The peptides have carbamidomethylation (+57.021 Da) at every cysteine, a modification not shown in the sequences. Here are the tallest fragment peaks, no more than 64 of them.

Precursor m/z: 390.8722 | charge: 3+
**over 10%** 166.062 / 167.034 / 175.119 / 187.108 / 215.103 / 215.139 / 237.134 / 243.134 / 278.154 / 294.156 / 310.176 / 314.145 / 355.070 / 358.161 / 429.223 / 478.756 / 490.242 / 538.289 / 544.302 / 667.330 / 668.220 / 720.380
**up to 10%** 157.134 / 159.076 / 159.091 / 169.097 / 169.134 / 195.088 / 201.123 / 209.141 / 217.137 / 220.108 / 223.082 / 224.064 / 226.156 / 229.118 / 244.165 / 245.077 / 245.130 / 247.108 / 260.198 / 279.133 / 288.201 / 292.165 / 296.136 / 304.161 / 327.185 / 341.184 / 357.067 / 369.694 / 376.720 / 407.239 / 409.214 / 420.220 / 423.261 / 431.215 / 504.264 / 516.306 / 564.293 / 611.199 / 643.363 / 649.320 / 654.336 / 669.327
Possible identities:
#1 DVVHGVHIHGT 99%
Elemental formula: C51H79N17O15
Error: +0.5 ppm
Share of listed intensity explained: 31%
Bonds covered: 5 of 10
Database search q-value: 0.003
Source protein: Cytochrome c oxidase subunit II (coxB2, O67936)
Peak identities: 159.076 is y2-H2O, 187.108 is a2, 215.103 is b2, 294.156 is internal VHG, 296.136 is y3-H2O, 304.161 is b6^2, 314.145 is y3, 407.239 is internal GVHI, 409.214 is y4-H2O, 420.220 is y8-H2O^2, 429.223 is y8^2, 431.215 is internal HGVH, 478.756 is y9^2, 490.242 is b5-H2O, 564.293 is y5, 720.380 is y7

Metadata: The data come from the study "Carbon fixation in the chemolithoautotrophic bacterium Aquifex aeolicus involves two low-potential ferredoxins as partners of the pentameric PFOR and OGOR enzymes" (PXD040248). The analysed material came from Aquifex aeolicus. The protein sample was treated with trypsin for digestion. MS2 spectra: HCD, acquired on Q Exactive.